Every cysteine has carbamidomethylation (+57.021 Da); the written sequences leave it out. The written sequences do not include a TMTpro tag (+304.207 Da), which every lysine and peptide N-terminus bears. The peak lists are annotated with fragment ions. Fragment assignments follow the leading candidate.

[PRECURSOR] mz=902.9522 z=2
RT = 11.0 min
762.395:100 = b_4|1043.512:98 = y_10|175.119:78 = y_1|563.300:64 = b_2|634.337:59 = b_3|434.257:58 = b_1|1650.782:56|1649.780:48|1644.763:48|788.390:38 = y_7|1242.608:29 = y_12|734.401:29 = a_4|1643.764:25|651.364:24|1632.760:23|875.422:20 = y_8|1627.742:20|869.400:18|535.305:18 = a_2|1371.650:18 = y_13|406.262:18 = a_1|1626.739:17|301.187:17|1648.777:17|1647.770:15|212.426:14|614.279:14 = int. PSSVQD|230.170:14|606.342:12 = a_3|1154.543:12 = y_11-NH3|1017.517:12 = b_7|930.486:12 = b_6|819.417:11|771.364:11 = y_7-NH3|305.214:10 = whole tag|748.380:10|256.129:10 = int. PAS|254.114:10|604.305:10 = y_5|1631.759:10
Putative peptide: EEAQPASPSSVQDR (very high, 99%)
Chemical formula: C68[13C]7H122N20[15N]2O29
Precursor mass error: -1.4 ppm
Bond coverage: 8 of 13
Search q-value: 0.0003
Species: Rattus norvegicus
Precursor neutral mass: 1803.890 Da

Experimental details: This one is from Rattus norvegicus. Recorded for this sample: material: whole brain. The proteins underwent trypsin digestion. Fragmentation by HCD; spectra measured on Orbitrap Fusion.